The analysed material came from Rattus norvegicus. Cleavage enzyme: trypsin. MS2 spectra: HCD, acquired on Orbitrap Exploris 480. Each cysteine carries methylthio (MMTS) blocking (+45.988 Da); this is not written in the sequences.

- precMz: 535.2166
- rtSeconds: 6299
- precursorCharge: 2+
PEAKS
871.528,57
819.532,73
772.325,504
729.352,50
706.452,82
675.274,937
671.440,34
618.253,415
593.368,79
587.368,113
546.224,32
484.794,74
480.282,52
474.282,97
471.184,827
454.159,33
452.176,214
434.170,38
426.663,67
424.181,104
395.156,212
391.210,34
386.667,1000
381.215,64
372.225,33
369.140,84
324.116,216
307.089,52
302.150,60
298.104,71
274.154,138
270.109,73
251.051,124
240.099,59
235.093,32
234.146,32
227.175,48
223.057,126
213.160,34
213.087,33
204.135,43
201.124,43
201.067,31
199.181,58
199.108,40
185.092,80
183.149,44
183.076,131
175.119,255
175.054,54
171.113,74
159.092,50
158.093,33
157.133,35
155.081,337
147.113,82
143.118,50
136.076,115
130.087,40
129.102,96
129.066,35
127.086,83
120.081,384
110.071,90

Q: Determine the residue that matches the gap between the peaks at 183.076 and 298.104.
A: Gap: 115.028 | Match: aspartate (D) | Residue mass: 115.027

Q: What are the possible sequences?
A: (pyro)-QADPGFFCR
Confidence in the match: 99%

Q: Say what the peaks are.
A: 120.08 (Imm-F), 155.08 (a2+), 158.09 (y1-NH3+), 175.12 (y1+), 183.08 (b2+), 185.09 (internal DP-CO), 213.09 (internal DP), 270.11 (a3+), 298.10 (b3+), 302.15 (internal PGF), 307.09 (y2-NH3+), 324.12 (y2+), 386.67 (y6++), 395.16 (b4+), 424.18 (a5+), 434.17 (b5-H2O+), 452.18 (b5+), 454.16 (y3-NH3+), 471.18 (y3+), 618.25 (y4+), 675.27 (y5+), 772.33 (y6+)